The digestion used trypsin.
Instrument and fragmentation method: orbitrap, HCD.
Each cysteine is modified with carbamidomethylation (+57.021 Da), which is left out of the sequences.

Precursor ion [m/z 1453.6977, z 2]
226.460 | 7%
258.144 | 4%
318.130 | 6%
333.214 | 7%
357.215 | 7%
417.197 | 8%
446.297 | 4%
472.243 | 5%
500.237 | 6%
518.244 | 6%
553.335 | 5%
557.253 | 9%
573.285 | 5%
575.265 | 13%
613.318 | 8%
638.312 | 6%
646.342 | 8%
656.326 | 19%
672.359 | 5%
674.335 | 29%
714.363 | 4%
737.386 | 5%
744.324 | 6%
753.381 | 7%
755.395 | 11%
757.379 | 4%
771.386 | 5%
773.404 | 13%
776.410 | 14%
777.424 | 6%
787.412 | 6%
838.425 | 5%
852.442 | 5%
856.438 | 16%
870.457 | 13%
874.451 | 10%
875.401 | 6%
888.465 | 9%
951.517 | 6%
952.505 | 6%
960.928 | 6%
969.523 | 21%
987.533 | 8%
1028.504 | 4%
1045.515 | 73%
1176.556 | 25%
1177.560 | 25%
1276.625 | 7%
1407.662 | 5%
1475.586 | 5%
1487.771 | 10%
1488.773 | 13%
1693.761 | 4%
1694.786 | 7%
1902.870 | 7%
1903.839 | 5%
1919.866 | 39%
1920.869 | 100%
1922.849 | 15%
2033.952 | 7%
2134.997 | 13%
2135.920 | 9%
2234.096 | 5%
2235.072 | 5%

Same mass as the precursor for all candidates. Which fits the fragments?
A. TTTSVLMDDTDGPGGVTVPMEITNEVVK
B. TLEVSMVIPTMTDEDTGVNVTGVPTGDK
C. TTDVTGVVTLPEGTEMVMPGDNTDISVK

Best fit: C

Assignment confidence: secure, 99%
Fragment assignments:
1045.515: y10+
1919.866: y18+
674.335: b7+
1177.560: y11+ iso1
1176.556: y11+
969.523: b10-H2O+
656.326: b7-H2O+
856.438: b9-H2O+
776.410: y7+
575.265: b6+
773.404: b8+
755.395: b8-H2O+
874.451: b9+
557.253: b6-H2O+
646.342: a7+
417.197: b4+
987.533: b10+
357.215: int(VTGV)
333.214: y3+
318.130: b3+
500.237: b5-H2O+
518.244: b5+
446.297: y4+
258.144: int(VTG)
1693.761: y16+